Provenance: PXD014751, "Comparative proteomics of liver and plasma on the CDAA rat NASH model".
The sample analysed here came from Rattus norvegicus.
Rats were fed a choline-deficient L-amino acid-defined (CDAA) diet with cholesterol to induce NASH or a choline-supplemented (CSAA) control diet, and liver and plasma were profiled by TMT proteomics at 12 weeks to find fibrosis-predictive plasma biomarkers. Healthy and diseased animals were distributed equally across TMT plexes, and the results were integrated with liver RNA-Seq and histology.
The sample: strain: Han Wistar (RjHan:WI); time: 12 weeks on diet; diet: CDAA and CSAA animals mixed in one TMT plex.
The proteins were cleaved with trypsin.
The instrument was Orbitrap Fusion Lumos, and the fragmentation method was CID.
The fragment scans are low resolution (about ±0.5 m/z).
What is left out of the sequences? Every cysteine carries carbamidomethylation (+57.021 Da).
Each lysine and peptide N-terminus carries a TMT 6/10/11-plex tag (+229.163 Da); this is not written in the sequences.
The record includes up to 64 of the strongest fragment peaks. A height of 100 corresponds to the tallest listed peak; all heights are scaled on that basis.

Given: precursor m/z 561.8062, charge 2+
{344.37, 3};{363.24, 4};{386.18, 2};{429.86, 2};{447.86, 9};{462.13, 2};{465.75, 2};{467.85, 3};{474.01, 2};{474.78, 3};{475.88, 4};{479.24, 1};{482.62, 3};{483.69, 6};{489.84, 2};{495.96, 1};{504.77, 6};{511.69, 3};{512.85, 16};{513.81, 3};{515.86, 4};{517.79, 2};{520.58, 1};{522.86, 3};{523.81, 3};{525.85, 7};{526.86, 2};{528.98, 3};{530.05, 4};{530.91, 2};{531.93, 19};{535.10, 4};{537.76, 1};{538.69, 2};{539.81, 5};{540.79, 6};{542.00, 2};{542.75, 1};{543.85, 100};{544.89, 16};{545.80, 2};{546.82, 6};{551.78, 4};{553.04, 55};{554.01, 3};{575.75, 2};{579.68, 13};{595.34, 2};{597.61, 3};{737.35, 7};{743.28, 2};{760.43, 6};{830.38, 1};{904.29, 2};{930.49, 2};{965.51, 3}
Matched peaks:
y3+	363.24
b1+	386.18
p-H2O++	553.04
y7+	737.35
b5+	760.43
Rank 1: RASSESTR
Conf.: 80%
Runners-up: something unlisted (confidence 20%)
Neutral mass: 1121.598 Da